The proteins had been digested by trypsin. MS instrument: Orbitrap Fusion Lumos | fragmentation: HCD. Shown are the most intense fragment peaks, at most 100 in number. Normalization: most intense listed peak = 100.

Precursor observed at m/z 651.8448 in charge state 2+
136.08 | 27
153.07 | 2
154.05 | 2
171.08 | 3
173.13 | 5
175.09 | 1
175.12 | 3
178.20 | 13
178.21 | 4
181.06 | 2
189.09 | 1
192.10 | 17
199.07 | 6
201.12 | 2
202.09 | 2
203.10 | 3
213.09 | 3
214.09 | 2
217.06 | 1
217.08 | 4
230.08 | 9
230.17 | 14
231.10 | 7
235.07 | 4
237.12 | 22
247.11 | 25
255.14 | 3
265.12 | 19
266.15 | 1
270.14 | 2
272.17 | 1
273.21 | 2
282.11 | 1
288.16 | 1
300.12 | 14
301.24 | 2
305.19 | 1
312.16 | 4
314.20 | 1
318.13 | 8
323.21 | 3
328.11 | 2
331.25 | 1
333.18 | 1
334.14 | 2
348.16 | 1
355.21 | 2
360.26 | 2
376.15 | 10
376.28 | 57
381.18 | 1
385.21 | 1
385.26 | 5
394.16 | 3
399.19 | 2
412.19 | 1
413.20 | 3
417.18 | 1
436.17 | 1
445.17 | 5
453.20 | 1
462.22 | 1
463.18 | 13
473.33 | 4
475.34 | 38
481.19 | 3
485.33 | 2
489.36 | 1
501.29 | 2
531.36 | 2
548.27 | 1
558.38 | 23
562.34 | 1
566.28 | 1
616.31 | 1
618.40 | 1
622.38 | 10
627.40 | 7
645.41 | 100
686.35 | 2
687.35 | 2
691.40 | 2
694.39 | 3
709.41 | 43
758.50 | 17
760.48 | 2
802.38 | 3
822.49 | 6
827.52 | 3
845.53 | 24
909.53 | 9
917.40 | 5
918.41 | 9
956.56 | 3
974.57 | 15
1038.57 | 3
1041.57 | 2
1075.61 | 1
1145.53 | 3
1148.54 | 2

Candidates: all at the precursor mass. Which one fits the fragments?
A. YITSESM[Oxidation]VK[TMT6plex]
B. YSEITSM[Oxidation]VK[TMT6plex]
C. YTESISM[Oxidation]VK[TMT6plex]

C, sequence YTESISM[Oxidation]VK[TMT6plex]. b and y ions matched in the spectrum: 5 for A, 5 for B and 11 for C.

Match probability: 0.99
Explained peaks: immonium Y = 136.08, int SI-CO = 173.13, int ES-CO = 189.09, int ES-H2O = 199.07, int SI = 201.12, int TE-CO = 203.10, int TE-H2O = 213.09, int SM[Oxidation]-H2O = 217.06, int ES = 217.08, cleaved tag = 230.17, int TE = 231.10, int SM[Oxidation] = 235.07, a2 = 237.12, b2-H2O = 247.11, b2 = 265.12, int SIS-H2O = 270.14, int SIS = 288.16, int TES-H2O = 300.12, int TES = 318.13, y4-CH4SO++ = 323.21, int SM[Oxidation]V = 334.14, y4++ = 355.21, b3-H2O = 376.15, y1 = 376.28, b3 = 394.16, a4 = 453.20, b4-H2O = 463.18, y2 = 475.34, b4 = 481.19, y3-CH4SO = 558.38, y3 = 622.38, y4-CH4SO = 645.41, y4-H2O = 691.40, y4 = 709.41, y5-CH4SO = 758.50, y5 = 822.49, y6-CH4SO = 845.53, y6 = 909.53, y7-CH4SO = 974.57, y7 = 1038.57, y8-CH4SO = 1075.61